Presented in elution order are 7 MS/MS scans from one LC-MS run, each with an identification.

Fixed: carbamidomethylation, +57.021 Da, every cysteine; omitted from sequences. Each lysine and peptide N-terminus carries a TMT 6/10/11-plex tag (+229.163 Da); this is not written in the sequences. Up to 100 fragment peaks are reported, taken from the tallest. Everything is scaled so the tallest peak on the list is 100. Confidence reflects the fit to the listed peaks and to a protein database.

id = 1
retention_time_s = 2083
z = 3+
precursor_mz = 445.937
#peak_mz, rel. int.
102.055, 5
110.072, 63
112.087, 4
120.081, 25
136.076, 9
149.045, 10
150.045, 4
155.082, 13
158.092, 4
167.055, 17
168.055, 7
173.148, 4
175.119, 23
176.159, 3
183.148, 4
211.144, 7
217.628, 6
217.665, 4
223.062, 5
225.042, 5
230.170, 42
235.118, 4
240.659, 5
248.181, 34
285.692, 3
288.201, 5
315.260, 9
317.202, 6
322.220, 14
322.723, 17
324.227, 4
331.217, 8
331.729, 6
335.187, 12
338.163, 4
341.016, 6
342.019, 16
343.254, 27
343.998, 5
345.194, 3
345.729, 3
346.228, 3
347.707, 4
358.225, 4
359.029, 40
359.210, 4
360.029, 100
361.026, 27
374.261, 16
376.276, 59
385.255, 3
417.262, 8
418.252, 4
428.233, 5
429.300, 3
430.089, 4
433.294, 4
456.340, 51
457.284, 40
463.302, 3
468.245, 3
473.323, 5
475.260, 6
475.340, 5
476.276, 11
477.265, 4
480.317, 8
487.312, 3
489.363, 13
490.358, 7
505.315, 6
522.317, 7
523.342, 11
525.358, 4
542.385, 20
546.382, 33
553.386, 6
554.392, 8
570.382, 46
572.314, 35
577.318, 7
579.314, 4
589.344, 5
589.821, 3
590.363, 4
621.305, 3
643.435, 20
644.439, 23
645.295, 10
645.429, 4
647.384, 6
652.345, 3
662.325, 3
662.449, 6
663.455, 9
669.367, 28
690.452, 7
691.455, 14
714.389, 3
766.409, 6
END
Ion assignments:
| m/z | ion |
|---|---|
| 570.382 | b3 |
| 230.170 | cleaved tag |
| 572.314 | y5 |
| 669.367 | y6 |
| 343.254 | b1 |
| 175.119 | y1 |
| 542.385 | a3 |
| 335.187 | y6(2+) |
| 315.260 | a1 |
| 475.260 | y4 |
| 158.092 | y1-17 |
| 112.087 | immonium R-17 |
| 429.300 | a2 |
| 652.345 | y6-17 |
Suggested sequence: INIPPPSVNR, probability 98%
Modifications: only the fixed ones | Elemental formula: C57[13C]4H103N16[15N]O16 | Bond coverage: 6 of 9 | Protein: Vigilin (Hdlbp, Q9Z1A6) | Observed mass: 1334.789 Da | Stretches of unproven order: N2-I3, S7-N9

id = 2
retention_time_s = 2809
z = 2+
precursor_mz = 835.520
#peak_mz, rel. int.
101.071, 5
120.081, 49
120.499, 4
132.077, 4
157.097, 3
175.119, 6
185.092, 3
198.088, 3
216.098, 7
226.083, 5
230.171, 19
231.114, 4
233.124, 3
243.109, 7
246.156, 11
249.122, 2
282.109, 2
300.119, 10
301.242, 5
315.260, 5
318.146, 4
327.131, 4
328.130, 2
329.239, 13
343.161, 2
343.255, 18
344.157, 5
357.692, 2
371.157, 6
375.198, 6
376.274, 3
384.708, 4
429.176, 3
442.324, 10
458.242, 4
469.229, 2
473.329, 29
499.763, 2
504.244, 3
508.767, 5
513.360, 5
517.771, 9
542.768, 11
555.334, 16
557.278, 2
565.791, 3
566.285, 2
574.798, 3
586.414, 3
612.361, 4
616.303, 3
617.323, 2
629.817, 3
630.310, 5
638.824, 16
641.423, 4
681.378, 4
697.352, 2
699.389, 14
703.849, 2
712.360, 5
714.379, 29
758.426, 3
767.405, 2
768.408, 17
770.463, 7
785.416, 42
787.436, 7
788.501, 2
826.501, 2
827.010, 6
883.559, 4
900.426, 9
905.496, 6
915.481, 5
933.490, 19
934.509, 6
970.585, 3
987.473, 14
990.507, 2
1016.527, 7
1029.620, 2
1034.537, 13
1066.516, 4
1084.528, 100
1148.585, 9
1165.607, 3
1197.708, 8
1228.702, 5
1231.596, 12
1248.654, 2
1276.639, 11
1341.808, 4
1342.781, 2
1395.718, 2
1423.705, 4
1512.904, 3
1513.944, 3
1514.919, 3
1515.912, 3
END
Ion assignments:
| m/z | ion |
|---|---|
| 473.329 | y2 |
| 230.171 | cleaved tag |
| 329.239 | b1 |
| 442.324 | b2 |
| 1197.708 | b9 |
| 770.463 | b5 |
| 827.010 | precursor-17(2+) |
| 513.360 | b3 |
| 101.071 | immonium Q |
| 301.242 | a1 |
| 1228.702 | y9 |
| 1341.808 | y10 |
| 883.559 | b6 |
| 641.423 | b4 |
| 586.414 | y3 |
| 970.585 | b7 |
| 376.274 | y1 |
| 1029.620 | y7 |
| 826.501 | precursor-18(2+) |
Suggested sequence: VIAQELSNLPK, probability 90%
Modifications: only the fixed ones | Elemental formula: C70[13C]8H134N16[15N]2O21 | Bond coverage: 10 of 10 | Protein: Receptor-type tyrosine-protein phosphatase N2 (Ptprn2, Q63475) | Observed mass: 1669.025 Da | Stretches of unproven order: none
Likely co-fragmented peptide: LPDGSSFTNQFPSDAPLEEAR [z=3] - y1 175.119, y2 246.156, y3 375.198, y4 504.244, b3 555.334, b4 612.361, y5 617.323, b5 699.389, y6 714.379, y7 785.416, b7 933.490, y9 987.473, b8 1034.537, y10 1084.528, b9 1148.585, y11 1231.596, b10 1276.639, b11 1423.705

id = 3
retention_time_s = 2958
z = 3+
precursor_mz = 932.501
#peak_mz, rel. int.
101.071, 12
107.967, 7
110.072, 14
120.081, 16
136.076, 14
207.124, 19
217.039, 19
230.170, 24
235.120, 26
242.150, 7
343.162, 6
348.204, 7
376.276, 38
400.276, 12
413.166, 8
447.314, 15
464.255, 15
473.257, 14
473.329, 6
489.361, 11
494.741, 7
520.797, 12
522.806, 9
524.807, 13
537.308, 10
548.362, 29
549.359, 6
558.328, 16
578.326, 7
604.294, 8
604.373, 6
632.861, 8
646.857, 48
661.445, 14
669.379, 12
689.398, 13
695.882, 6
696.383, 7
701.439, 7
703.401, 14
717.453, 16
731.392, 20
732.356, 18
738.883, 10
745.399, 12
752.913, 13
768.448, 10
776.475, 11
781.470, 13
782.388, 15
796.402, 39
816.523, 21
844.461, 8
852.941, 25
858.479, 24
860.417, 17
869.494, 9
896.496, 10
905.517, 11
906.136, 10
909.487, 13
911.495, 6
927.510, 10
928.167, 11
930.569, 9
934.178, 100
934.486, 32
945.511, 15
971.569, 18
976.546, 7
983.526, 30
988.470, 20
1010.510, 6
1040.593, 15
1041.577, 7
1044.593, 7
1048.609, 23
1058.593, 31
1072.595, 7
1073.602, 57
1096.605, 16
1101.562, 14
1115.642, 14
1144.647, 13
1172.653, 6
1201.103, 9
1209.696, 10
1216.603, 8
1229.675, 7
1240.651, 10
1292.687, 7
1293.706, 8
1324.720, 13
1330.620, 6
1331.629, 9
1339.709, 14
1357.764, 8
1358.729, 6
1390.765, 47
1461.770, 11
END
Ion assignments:
| m/z | ion |
|---|---|
| 1073.602 | y8 |
| 376.276 | y1 |
| 548.362 | y3 |
| 230.170 | cleaved tag |
| 816.523 | b5 |
| 717.453 | b4 |
| 120.081 | immonium F |
| 447.314 | y2 |
| 661.445 | y4 |
| 1115.642 | b8 |
| 1144.647 | y9 |
| 101.071 | immonium Q |
| 776.475 | y5 |
| 905.517 | y6 |
| 537.308 | y8(2+) |
| 930.569 | b6 |
| 413.166 | int(PAED) |
| 1357.764 | b11 |
| 1044.593 | b7 |
| 976.546 | y7 |
| 1229.675 | b10 |
| 604.373 | b3 |
| 1172.653 | b9 |
Suggested sequence: INFLVNNAGGQFM[Oxidation]APAEDITAK, probability 99%
Modifications: oxidation on M13 | Elemental formula: C119[13C]8H201N29[15N]2O37S | Bond coverage: 18 of 21 | Protein: Peroxisomal trans-2-enoyl-CoA reductase (Pecr, Q9WVK3) | Observed mass: 2794.481 Da | Stretches of unproven order: I1-F3, F12-M13

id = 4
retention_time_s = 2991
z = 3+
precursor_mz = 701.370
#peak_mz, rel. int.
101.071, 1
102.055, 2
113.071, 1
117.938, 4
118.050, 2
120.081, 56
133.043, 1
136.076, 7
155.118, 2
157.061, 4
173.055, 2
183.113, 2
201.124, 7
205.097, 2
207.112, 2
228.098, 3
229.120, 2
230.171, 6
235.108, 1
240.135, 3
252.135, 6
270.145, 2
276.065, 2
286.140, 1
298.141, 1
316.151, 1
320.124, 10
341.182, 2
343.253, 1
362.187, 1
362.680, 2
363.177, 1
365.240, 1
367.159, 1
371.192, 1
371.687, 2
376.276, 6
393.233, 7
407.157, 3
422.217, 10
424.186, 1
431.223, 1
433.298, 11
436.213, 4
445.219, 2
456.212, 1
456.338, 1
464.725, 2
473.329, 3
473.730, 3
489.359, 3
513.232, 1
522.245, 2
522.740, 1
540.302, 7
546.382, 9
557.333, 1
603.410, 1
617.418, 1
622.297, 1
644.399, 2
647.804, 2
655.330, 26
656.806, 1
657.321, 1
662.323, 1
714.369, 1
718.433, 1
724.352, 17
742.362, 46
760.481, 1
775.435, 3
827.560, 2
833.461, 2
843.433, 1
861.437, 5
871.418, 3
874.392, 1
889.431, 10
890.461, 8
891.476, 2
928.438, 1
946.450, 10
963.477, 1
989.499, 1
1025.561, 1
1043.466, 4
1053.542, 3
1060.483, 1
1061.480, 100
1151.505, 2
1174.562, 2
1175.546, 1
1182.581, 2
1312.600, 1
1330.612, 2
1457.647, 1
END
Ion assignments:
| m/z | ion |
|---|---|
| 120.081 | immonium F |
| 433.298 | y2 |
| 546.382 | y3 |
| 136.076 | immonium Y |
| 230.171 | cleaved tag |
| 376.276 | y1 |
| 1053.542 | b7 |
| 871.418 | y13-18(2+) |
| 1182.581 | b8 |
| 833.461 | b5 |
| 102.055 | immonium E |
| 718.433 | b4 |
| 1457.647 | b10 |
| 603.410 | b3 |
| 456.338 | b2 |
| 133.043 | immonium C(cam) |
| 343.253 | b1 |
| 760.481 | y5 |
Suggested sequence: LLFDDGYECDVLGK, probability 99%
Modifications: only the fixed ones | Elemental formula: C89[13C]8H150N18[15N]2O29S | Bond coverage: 12 of 13 | Observed mass: 2101.088 Da | Stretches of unproven order: G6-Y7

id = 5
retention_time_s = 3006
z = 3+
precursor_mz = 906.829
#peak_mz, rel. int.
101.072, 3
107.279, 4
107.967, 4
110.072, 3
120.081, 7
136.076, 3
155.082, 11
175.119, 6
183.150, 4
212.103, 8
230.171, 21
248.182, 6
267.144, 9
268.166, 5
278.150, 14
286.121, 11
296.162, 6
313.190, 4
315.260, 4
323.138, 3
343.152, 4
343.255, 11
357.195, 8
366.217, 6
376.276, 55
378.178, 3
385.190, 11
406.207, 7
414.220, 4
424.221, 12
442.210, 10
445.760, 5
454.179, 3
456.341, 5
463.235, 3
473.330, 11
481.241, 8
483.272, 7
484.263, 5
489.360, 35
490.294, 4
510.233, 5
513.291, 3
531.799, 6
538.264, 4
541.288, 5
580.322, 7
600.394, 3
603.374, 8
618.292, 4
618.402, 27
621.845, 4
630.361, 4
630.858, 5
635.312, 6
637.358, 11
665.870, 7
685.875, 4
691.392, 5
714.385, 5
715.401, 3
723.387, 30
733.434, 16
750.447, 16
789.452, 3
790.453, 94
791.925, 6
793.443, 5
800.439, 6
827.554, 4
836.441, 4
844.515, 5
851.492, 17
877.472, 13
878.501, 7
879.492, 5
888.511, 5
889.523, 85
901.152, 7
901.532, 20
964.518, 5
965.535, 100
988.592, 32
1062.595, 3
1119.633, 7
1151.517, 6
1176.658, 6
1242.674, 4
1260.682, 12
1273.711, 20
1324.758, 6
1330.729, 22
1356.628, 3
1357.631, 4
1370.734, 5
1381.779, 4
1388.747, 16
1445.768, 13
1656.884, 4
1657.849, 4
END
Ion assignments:
| m/z | ion |
|---|---|
| 965.535 | b7 |
| 790.453 | y5 |
| 889.523 | y6 |
| 376.276 | y1 |
| 489.360 | y2 |
| 988.592 | y7 |
| 618.402 | y3 |
| 1330.729 | y11 |
| 230.171 | cleaved tag |
| 901.532 | b7-64 |
| 1273.711 | y10 |
| 851.492 | b5 |
| 750.447 | b4 |
| 733.434 | y4 |
| 1388.747 | b11 |
| 278.150 | int(PPT-18) |
| 1445.768 | b12 |
| 877.472 | y15(2+) |
| 424.221 | int(PPTQ) |
| 1260.682 | b10 |
| 155.082 | int(GP) |
| 286.121 | int(PGM) |
| 637.358 | y10(2+) |
| 343.255 | b1 |
| 385.190 | int(PGMV) |
| 603.374 | b3 |
| 481.241 | int(PPTQG) |
| 212.103 | int(GGP) |
| 665.870 | y11(2+) |
| 901.152 | precursor-17(3+) |
| 580.322 | y9-17(2+) |
| 1119.633 | y8 |
| 120.081 | immonium F |
| 1324.758 | b11-64 |
| 1176.658 | y9 |
| 296.162 | int(PPT) |
| 484.263 | int(PGMVV) |
| 844.515 | b6-64 |
| 1370.734 | b11-18 |
| 1242.674 | b10-18 |
| 1656.884 | y14 |
| 538.264 | int(PTQGPG) |
| 315.260 | a1 |
| 1381.779 | b12-64 |
| 490.294 | b2 |
| 1062.595 | b8 |
| 101.072 | immonium Q |
| 600.394 | y3-18 |
Suggested sequence: IM[Oxidation]LFTGGPPTQGPGMVVGDELK, probability 99%
Modifications: oxidation on M2 | Elemental formula: C116[13C]8H202N26[15N]2O35S2 | Bond coverage: 19 of 21 | Observed mass: 2717.465 Da | Stretches of unproven order: P9-T10

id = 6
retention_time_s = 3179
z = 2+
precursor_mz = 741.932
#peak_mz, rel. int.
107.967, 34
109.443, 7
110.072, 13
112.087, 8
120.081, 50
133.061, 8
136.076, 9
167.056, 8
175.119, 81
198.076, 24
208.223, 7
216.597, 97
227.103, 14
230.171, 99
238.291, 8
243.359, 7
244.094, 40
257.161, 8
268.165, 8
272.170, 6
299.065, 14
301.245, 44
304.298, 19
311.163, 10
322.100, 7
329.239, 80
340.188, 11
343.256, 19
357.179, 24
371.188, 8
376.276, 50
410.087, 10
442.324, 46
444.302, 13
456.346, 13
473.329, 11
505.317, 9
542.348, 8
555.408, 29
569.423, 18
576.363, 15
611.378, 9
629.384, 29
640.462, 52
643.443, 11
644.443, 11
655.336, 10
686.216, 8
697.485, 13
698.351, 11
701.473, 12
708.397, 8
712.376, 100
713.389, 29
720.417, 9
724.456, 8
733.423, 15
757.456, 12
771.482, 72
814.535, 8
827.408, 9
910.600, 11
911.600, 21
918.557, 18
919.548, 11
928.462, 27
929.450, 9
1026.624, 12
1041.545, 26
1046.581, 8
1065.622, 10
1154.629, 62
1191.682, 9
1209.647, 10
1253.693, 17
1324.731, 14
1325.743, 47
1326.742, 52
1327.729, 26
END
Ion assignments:
| m/z | ion |
|---|---|
| 712.376 | y6 |
| 230.171 | cleaved tag |
| 175.119 | y1 |
| 329.239 | b1 |
| 771.482 | b5 |
| 1154.629 | y10 |
| 120.081 | immonium F |
| 442.324 | b2 |
| 301.245 | a1 |
| 555.408 | b3 |
| 928.462 | y8 |
| 1041.545 | y9 |
| 918.557 | b6 |
| 733.423 | precursor-17(2+) |
| 1065.622 | b7 |
| 827.408 | y7 |
| 112.087 | immonium R-17 |
| 257.161 | y2-17 |
Suggested sequence: VLITDFFGSVR, probability 99%
Modifications: only the fixed ones | Elemental formula: C67[13C]4H112N15[15N]O18 | Bond coverage: 8 of 10 | Observed mass: 1481.849 Da | Stretches of unproven order: G8-V10

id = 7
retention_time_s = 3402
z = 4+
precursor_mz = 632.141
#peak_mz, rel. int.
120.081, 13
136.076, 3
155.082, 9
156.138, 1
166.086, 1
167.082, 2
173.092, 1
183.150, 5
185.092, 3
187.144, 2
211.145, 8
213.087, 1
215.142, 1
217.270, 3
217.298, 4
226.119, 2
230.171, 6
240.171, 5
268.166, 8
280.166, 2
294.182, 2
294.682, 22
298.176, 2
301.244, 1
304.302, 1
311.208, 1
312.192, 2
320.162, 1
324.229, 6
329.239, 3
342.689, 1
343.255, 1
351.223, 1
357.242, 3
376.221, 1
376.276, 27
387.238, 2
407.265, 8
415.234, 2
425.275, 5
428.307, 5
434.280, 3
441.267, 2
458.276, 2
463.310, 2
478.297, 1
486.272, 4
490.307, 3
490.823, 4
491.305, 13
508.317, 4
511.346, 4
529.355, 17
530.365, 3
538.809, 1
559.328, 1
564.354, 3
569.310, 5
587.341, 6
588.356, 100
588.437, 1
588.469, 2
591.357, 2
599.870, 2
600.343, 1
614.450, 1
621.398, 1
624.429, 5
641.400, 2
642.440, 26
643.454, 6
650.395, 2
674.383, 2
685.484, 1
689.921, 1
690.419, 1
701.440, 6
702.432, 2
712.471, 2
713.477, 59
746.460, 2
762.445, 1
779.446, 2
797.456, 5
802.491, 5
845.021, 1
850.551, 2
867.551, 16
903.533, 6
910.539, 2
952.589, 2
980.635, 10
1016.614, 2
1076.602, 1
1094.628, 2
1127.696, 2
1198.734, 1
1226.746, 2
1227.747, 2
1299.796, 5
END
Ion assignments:
| m/z | ion |
|---|---|
| 588.356 | y3 |
| 713.477 | b5 |
| 376.276 | y1 |
| 642.440 | b4 |
| 294.682 | y3(2+) |
| 529.355 | b3 |
| 867.551 | b7 |
| 120.081 | immonium F |
| 491.305 | y2 |
| 980.635 | b8 |
| 155.082 | int(PG) |
| 211.145 | int(PL) |
| 268.166 | int(PGL) |
| 701.440 | y4 |
| 903.533 | y6 |
| 230.171 | cleaved tag |
| 324.229 | int(PLL) |
| 802.491 | y5 |
| 183.150 | int(PL-28) |
| 624.429 | b4-18 |
| 428.307 | b2 |
| 1299.796 | b11 |
| 425.275 | int(TPLL) |
| 511.346 | b3-18 |
| 486.272 | int(PGLFA) |
| 329.239 | b1 |
| 185.092 | int(PD-28) |
| 294.182 | int(TPL-18) |
| 312.192 | int(TPL) |
| 1127.696 | b9 |
| 415.234 | int(PGLF) |
| 226.119 | int(APG) |
| 1016.614 | y7 |
| 1227.747 | y9 13C |
| 1226.746 | y9 |
| 1198.734 | b10 |
| 351.223 | y4(2+) |
| 213.087 | int(PD) |
| 320.162 | int(FAT) |
| 301.244 | a1 |
| 173.092 | int(AT) |
| 685.484 | a5 |
Suggested sequence: VVTIAPGLFATPLLTTLPDK, probability 99%
Modifications: only the fixed ones | Elemental formula: C114[13C]8H203N23[15N]2O31 | Bond coverage: 17 of 19 | Protein: 3-hydroxyacyl-CoA dehydrogenase type-2 (Hsd17b10, O70351) | Observed mass: 2524.535 Da | Stretches of unproven order: P6-G7, P12-L13

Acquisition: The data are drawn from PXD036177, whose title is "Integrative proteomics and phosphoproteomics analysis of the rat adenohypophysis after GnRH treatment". organism=Rattus norvegicus. Conditions of this sample: material: adenohypophysis; multiplexed conditions: negative control and GnRH (gonadorelin) treated. The proteins were cleaved with trypsin. MS/MS on Q Exactive HF, fragmentation by HCD.